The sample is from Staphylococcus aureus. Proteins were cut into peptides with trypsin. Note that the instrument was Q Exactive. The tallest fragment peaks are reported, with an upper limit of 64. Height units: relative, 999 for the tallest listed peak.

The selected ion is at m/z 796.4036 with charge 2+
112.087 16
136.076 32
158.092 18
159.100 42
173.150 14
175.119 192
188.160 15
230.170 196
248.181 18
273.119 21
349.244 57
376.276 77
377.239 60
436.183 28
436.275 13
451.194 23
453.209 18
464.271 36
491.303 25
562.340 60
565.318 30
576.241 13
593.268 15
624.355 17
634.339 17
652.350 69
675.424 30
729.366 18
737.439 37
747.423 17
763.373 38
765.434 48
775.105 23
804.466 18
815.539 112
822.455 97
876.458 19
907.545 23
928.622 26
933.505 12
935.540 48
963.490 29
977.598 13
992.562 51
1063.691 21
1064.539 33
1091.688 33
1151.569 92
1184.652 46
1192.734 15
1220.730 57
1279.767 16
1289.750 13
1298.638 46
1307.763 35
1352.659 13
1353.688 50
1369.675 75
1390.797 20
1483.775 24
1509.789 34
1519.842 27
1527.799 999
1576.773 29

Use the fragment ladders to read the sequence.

The 2+ precursor at m/z 796.4036 corresponds to a neutral mass of 1590.793 Da.

b series from the N-terminal end, starting value H+ (1.007):
b1 377.239: +376.232 = F with the terminal +229.16
b2 464.271: +87.032 = S
b3 565.318: +101.047 = T
b4 652.350: +87.032 = S
b5 765.434: +113.084 = L/I
b6 822.455: +57.021 = G
b7 935.540: +113.085 = L/I
b8 992.562: +57.022 = G
Beyond the last b ion, up to the whole peptide (MH+, less water): 581.23 = a gap, left open

From these steps alone: [TMT6plex]-FSTSLGLG[gap 581.23]. L stands for leucine or isoleucine, which have the same mass.

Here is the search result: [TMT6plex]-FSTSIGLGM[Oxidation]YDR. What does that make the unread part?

M[Oxidation]YDR weighs 581.227, for the gap of 581.23.
The peptide's calculated mass is 1590.791 Da.

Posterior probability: 0.99
Ion assignments: {"175.119": "y1", "453.209": "y3", "377.239": "b1", "464.271": "b2", "565.318": "b3", "652.350": "b4", "765.434": "b5", "822.455": "b6", "935.540": "b7", "992.562": "b8", "158.092": "y1-NH3", "273.119": "y2-NH3", "436.183": "y3-NH3", "593.268": "y5-CH4SO", "763.373": "y7-CH4SO", "876.458": "y8-CH4SO", "963.490": "y9-CH4SO", "1064.539": "y10-CH4SO", "1151.569": "y11-CH4SO", "634.339": "b4-H2O", "747.423": "b5-H2O", "1353.688": "b11-CH4SO", "349.244": "a1", "436.275": "a2", "624.355": "a4", "737.439": "a5", "907.545": "a7", "112.087": "immonium R-NH3", "136.076": "immonium Y", "230.170": "cleaved tag"}